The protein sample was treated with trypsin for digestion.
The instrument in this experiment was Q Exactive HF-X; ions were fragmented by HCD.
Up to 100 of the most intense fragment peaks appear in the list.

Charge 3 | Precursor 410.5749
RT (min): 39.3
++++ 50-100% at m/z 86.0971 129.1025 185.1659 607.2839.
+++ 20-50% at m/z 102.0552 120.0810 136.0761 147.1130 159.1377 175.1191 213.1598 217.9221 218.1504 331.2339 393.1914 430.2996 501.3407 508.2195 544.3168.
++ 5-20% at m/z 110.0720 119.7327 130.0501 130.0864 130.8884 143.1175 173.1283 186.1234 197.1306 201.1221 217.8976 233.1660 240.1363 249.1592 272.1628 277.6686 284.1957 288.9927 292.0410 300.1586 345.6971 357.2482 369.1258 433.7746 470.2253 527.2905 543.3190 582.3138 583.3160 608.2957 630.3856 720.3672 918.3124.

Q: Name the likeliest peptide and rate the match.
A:
1. QKETLEAVLAK (confidence 0.99)

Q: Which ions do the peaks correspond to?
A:
- 147.11: y1 +K
- 218.15: y2 +A
- 331.23: y3 +L
- 430.30: y4 +V
- 501.34: y5 +A
- 630.39: y6 +E
- 129.10: y1-H2O
- 130.09: y1-NH3
- 201.12: y2-NH3
- 240.14: b2-NH3
- 120.08: b2-H2O^2
- 470.23: b4-NH3
- 284.20: internal-AVL
- 300.16: internal-EAV
- 86.10: Imm-L/I
- 102.06: Imm-E

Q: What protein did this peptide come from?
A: L-fucose kinase (Fcsk, Q7TMC8), residues 1039 to 1049.

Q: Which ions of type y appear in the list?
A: y1, y2, y3, y4, y5 and y6.

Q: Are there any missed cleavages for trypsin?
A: n = 1; after K2.

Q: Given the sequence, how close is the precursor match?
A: Theoretical m/z 410.5748; mass error +0.1 ppm.